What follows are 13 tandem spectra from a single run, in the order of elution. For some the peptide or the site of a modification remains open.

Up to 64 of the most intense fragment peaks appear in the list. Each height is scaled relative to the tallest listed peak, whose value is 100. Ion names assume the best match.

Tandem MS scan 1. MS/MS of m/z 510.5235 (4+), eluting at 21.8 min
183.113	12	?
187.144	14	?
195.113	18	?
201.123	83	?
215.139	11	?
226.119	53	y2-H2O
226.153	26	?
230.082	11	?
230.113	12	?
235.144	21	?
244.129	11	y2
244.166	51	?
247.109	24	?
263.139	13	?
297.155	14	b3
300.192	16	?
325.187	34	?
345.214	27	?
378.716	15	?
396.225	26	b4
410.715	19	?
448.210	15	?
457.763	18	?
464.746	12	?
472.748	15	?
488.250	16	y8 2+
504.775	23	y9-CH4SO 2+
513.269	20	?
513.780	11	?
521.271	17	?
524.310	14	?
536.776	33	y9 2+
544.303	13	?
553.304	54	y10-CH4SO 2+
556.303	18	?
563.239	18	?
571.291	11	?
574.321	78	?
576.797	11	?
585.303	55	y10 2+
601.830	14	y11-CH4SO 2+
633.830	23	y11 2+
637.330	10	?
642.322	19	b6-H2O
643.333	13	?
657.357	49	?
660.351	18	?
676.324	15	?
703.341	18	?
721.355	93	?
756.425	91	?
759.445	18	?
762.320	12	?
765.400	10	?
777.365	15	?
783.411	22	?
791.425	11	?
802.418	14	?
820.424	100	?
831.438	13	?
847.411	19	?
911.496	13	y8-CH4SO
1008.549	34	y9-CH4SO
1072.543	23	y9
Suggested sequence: APQVYTIPPPKEQM[Oxidation]AKD[Dehydrated]K
Confidence: doubtful, 35%
Other contenders: none of these (leaning, 65%)

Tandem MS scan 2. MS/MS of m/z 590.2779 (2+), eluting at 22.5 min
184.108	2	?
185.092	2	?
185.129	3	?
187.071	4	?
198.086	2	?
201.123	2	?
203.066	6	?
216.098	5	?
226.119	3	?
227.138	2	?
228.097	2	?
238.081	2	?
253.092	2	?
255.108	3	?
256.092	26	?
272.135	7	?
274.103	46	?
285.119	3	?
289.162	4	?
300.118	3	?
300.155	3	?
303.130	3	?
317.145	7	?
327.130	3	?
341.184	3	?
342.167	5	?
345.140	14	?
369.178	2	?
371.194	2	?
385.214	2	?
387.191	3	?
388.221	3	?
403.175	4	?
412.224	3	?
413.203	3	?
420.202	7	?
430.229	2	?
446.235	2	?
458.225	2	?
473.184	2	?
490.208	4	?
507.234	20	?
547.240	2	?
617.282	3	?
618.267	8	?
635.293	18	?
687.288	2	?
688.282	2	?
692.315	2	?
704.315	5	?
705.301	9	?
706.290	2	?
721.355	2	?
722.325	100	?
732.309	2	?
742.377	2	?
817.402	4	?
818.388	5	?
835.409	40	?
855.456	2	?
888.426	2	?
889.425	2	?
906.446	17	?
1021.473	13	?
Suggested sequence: unidentified

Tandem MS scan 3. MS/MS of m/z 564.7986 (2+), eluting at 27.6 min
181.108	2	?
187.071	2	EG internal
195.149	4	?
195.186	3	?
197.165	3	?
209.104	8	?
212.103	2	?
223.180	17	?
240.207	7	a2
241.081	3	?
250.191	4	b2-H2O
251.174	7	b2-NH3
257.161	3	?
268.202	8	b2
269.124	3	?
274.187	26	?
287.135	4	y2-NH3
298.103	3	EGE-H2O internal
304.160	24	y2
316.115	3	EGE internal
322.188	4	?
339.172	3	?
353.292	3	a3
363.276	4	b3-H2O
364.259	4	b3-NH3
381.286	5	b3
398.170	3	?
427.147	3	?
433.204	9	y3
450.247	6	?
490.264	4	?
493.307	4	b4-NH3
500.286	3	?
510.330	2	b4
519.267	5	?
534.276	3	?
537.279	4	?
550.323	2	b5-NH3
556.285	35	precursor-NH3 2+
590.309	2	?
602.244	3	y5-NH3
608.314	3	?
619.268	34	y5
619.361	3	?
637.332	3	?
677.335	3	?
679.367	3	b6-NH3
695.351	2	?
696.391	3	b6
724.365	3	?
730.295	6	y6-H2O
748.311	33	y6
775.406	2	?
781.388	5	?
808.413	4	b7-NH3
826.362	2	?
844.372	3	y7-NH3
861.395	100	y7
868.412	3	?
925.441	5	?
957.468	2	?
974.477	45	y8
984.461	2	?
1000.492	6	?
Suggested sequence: [Delta:H(2)C(2)]-KLLEGEEER
Confidence: fairly confident, 90%

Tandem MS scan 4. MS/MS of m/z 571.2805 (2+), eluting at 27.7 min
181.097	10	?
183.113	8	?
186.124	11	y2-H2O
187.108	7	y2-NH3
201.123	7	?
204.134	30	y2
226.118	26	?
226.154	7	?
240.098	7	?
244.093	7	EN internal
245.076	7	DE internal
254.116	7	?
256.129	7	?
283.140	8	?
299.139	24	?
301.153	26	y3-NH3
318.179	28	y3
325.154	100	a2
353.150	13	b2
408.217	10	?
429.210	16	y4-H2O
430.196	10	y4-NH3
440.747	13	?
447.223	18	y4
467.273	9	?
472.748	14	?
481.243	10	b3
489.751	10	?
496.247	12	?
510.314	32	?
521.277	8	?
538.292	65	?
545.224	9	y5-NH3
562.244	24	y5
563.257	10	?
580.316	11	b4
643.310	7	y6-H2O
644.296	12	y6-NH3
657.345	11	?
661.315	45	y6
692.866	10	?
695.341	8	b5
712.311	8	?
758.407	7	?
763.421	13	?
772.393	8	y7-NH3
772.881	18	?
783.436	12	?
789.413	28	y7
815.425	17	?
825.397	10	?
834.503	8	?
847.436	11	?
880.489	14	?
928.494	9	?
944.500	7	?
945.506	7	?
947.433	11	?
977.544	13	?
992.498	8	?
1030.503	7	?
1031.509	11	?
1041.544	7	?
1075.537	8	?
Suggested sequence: [Delta:H(2)C(2)]-YYKVDENGK
Confidence: fairly confident, 85%
Other contenders: none of these (doubtful, 15%)

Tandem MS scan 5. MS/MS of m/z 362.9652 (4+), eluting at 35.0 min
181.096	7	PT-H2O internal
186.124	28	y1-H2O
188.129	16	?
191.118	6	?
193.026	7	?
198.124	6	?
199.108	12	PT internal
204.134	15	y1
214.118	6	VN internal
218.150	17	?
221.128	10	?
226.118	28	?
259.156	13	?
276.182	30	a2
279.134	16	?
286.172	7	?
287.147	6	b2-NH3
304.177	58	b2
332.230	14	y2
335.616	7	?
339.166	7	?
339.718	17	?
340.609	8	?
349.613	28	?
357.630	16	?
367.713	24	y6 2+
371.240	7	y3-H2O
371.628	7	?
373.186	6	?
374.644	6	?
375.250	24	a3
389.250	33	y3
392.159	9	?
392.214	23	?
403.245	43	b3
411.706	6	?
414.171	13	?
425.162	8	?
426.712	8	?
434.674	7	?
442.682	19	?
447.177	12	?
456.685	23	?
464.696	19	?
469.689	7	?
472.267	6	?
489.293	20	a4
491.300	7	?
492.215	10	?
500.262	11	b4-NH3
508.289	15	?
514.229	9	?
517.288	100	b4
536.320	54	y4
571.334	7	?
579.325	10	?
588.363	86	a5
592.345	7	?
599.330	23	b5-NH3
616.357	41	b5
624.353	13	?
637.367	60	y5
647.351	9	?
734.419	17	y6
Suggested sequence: RFVNVVPTFGKK[Carbamidomethyl]
Confidence: leaning, 65%
Other contenders: RFVNVVPTFGK[Carbamidomethyl]K (doubtful, 10%); none of these (doubtful, 25%)
The site of the modification is ambiguous.

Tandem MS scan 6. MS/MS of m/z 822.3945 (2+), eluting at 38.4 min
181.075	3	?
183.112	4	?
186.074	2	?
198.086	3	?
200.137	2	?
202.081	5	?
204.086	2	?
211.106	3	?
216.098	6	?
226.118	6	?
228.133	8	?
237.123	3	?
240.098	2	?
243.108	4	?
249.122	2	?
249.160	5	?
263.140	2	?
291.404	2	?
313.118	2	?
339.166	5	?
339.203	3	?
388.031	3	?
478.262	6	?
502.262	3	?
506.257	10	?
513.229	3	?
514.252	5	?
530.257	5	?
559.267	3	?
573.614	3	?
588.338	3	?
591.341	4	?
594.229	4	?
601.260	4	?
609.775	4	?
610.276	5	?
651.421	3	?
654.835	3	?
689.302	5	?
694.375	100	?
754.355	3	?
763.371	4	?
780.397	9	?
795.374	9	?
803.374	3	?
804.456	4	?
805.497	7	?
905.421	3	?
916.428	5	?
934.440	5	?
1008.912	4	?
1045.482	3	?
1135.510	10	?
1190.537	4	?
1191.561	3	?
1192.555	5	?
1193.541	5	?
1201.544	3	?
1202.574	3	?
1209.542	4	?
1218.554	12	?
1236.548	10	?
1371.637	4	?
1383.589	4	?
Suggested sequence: none found

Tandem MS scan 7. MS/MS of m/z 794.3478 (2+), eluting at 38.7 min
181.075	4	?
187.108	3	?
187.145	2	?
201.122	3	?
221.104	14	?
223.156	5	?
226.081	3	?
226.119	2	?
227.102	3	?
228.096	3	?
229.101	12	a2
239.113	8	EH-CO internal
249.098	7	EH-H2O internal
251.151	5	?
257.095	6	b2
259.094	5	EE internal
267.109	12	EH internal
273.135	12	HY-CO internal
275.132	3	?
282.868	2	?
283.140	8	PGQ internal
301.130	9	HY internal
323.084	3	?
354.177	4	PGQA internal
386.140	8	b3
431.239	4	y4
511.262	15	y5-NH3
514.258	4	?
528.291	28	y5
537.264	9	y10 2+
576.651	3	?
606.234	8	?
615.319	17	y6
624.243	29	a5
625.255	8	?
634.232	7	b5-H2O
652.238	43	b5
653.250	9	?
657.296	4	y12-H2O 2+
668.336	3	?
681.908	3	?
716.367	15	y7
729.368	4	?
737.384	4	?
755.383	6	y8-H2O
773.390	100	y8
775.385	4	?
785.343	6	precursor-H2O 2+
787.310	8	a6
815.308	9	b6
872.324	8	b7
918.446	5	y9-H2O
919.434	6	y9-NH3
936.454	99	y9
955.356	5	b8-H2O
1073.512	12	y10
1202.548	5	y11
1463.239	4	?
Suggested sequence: C[Pyro-carbamidomethyl]LEEHYGTSPGQAR
Confidence: leaning, 75%
Other contenders: none of these (doubtful, 25%)

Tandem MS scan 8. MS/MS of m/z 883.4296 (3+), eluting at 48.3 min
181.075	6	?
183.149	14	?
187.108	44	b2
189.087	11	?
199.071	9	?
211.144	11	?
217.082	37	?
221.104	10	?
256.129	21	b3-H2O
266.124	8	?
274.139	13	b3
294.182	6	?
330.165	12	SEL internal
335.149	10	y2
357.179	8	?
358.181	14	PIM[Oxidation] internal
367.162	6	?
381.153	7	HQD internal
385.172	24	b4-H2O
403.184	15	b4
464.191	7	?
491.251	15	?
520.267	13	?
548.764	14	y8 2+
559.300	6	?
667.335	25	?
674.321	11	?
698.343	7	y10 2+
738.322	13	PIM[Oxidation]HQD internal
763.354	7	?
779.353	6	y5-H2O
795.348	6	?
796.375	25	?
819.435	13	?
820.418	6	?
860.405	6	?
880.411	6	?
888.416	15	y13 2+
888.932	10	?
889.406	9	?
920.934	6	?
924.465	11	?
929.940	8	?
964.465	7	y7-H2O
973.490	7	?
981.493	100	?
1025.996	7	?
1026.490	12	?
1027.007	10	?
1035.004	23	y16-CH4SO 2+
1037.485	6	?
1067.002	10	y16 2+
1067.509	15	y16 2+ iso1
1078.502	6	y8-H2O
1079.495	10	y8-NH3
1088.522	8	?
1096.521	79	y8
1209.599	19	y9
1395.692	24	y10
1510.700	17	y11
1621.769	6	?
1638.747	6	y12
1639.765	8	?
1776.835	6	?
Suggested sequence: SVSELPIM[Oxidation]HQDWLNGKEFK[Carboxymethyl]C[Carbamidomethyl]R
Confidence: tentative, 50%
Other contenders: SVSELPIM[Oxidation]HQDWLNGK[Carboxymethyl]EFKC[Carbamidomethyl]R (doubtful, 15%); none of these (doubtful, 35%)
The site of the modification is ambiguous.

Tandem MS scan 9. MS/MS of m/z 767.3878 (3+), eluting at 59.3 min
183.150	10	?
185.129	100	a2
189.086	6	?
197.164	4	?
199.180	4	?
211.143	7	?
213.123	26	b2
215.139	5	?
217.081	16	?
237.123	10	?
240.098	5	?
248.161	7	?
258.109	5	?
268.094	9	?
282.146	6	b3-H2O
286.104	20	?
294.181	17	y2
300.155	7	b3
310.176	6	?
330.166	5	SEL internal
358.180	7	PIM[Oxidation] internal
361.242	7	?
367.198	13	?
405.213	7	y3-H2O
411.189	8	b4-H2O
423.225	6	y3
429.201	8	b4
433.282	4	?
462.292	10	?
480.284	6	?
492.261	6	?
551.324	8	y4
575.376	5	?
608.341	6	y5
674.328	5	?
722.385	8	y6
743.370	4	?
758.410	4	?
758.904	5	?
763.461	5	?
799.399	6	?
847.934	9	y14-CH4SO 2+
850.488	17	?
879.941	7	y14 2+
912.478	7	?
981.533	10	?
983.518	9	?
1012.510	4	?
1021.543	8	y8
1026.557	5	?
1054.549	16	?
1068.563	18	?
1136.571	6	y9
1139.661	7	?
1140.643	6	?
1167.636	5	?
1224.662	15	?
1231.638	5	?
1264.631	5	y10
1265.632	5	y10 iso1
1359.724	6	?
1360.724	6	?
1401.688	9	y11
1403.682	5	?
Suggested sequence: [Delta:H(2)C(2)]-SVSELPIM[Oxidation]HQDWLNGKEFK
Confidence: leaning, 80%
Other contenders: none of these (doubtful, 20%)

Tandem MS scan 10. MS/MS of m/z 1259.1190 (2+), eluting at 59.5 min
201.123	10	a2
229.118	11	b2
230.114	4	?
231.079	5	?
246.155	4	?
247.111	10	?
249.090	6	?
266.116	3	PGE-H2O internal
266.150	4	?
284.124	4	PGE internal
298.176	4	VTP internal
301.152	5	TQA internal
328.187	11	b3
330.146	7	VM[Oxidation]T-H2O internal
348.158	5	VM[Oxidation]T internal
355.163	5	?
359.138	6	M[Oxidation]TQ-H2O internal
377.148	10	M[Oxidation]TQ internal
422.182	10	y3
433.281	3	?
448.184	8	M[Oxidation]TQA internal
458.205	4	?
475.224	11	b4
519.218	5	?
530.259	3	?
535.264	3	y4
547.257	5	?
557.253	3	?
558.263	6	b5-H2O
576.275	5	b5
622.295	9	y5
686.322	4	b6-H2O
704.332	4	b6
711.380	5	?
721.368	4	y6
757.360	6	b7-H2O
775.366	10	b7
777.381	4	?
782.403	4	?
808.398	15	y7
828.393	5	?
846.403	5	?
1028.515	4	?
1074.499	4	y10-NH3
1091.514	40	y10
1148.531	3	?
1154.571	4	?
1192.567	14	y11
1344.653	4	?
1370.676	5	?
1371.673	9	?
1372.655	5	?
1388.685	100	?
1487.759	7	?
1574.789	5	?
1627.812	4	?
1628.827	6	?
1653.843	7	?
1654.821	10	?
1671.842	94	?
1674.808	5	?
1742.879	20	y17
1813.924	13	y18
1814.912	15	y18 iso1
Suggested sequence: DIVM[Oxidation]TQAT[Dehydrated]PSALVTPGESVSISC[Carbamidomethyl]R
Confidence: tentative, 60%
Other contenders: DIVM[Oxidation]TQT[Dehydrated]APSALVTPGESVSISC[Carbamidomethyl]R (doubtful, 10%); none of these (doubtful, 30%)
Two adjacent residues could be the other way round.

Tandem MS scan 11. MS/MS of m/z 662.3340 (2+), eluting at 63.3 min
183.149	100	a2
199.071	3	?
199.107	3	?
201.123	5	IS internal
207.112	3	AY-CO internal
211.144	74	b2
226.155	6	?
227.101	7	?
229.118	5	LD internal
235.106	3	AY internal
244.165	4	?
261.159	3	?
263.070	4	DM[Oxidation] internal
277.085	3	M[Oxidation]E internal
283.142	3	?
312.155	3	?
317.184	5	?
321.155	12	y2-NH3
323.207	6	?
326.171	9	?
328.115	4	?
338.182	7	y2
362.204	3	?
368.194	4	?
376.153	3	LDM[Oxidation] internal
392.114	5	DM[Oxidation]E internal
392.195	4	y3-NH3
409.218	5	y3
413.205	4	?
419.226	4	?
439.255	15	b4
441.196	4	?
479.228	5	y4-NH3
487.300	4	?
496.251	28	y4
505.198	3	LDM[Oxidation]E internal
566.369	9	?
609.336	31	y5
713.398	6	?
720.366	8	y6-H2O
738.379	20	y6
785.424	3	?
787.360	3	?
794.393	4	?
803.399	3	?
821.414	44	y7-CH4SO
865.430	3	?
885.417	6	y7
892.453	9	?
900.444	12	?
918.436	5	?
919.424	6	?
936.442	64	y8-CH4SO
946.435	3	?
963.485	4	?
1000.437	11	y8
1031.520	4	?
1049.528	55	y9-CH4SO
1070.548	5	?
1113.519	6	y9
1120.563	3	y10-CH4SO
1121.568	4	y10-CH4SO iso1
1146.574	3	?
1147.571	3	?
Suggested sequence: [Delta:H(2)C(2)]-LALDM[Oxidation]EISAYR
Confidence: fairly confident, 90%

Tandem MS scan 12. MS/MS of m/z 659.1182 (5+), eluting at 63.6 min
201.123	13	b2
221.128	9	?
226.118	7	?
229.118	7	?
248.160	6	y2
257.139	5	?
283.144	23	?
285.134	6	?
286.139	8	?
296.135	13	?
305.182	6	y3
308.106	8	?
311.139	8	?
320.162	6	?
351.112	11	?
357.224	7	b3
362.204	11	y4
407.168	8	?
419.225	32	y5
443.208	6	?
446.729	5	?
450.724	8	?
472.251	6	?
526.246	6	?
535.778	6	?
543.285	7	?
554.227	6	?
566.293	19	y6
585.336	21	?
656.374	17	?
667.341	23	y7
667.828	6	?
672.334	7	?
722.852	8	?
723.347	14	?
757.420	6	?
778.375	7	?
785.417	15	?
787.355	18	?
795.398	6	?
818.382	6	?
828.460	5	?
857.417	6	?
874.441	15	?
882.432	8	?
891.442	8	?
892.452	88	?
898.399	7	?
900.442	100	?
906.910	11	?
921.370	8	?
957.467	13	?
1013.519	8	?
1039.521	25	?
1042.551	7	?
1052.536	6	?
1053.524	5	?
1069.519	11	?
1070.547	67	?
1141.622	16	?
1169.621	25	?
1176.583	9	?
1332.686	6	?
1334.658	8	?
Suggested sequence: ISRMEAEDLGIYFC[Carbamidomethyl]SQTTHVPWTFGGGTK as its M+3 isotope
Confidence: fairly confident, 90%

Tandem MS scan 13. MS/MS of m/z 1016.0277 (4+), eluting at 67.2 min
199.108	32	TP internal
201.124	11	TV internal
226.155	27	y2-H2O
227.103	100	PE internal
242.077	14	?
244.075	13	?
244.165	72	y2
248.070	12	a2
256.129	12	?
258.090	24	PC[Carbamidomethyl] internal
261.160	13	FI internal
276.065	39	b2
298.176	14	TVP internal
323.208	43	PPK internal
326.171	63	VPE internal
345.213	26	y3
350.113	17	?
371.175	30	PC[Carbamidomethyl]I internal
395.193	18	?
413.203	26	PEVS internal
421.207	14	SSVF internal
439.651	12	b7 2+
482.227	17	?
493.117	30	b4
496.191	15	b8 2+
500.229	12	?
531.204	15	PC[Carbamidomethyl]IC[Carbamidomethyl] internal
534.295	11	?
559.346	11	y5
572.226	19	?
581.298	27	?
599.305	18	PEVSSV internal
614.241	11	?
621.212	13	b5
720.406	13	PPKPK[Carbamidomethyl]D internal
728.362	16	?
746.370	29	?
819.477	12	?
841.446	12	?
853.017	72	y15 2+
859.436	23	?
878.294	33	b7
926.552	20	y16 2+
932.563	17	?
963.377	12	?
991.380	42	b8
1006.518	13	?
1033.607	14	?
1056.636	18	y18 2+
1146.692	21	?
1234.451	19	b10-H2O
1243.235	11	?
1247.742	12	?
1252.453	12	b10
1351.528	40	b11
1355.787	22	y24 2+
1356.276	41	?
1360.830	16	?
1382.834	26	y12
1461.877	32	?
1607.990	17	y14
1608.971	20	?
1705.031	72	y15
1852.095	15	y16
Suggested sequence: DC[Carbamidomethyl]GC[Carbamidomethyl]KPC[Carbamidomethyl]IC[Carbamidomethyl]TVPEVSSVFIFPPKPK[Carbamidomethyl]DVLTITLTPK
Confidence: doubtful, 25%
Other contenders: DC[Carbamidomethyl]GC[Carbamidomethyl]KPC[Carbamidomethyl]IC[Carbamidomethyl]TVPEVSSVFIFPPKPKD[Carbamidomethyl]VLTITLTPK (doubtful, 5%); none of these (leaning, 70%)
The site of the modification is ambiguous.

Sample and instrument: Proteolytic enzyme: trypsin. Which instrument and fragmentation? Q Exactive and HCD.